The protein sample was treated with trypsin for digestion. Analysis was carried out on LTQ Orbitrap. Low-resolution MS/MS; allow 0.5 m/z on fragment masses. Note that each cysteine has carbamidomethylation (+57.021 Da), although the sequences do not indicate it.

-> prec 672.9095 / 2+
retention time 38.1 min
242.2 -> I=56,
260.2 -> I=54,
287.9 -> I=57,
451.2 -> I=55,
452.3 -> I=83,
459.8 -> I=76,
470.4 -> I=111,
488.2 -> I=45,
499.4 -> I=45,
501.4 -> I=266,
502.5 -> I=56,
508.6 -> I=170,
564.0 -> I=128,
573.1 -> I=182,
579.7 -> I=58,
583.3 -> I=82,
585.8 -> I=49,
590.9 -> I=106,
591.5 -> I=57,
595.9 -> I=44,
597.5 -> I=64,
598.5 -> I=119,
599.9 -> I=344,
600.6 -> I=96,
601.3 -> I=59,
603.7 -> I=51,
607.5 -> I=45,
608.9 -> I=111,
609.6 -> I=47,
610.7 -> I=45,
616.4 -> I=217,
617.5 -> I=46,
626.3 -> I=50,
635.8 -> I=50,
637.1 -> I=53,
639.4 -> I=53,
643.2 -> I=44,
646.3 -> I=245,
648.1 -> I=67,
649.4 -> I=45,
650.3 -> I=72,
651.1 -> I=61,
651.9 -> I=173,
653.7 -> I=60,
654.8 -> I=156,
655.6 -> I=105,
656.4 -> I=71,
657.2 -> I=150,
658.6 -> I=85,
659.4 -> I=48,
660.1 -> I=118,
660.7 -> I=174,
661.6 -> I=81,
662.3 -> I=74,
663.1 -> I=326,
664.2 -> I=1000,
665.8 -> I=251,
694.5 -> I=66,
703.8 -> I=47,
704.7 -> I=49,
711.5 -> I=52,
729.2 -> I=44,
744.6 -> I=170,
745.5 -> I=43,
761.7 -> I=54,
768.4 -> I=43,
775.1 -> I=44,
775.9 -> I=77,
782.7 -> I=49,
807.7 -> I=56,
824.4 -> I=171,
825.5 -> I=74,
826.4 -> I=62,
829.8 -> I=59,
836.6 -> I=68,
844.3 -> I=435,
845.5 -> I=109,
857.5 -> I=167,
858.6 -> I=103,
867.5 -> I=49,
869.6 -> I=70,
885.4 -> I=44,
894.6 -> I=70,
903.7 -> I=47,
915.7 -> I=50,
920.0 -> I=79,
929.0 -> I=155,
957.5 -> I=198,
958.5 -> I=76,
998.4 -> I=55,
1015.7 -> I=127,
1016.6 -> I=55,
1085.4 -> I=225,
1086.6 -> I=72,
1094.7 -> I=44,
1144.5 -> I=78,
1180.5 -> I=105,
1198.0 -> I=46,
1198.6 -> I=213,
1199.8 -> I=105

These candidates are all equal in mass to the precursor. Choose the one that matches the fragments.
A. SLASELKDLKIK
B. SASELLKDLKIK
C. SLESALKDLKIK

Candidate C. Matched fragment ions of the b and y series: 15 for A, 13 for B and 18 for C.

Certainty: confident, 99%
Annotation: 260.2 = y(2), 501.4 = y(4), 616.4 = y(5), 744.6 = y(6), 857.5 = y(7), 1015.7 = y(9), 508.6 = y(9)^2, 573.1 = y(10)^2, 488.2 = b(5), 601.3 = b(6), 729.2 = b(7), 844.3 = b(8), 957.5 = b(9), 1085.4 = b(10), 1198.6 = b(11), 599.9 = b(11)^2, 242.2 = y(2)-H2O, 583.3 = b(6)-H2O, 711.5 = b(7)-H2O, 1180.5 = b(11)-H2O, 470.4 = b(5)-H2O or b(9)-H2O^2, 664.2 = precursor-H2O^2, 502.5 = y(4) isotope, 617.5 = y(5) isotope, 745.5 = y(6) isotope, 858.6 = y(7) isotope, 958.5 = b(9) isotope, 1016.6 = y(9) isotope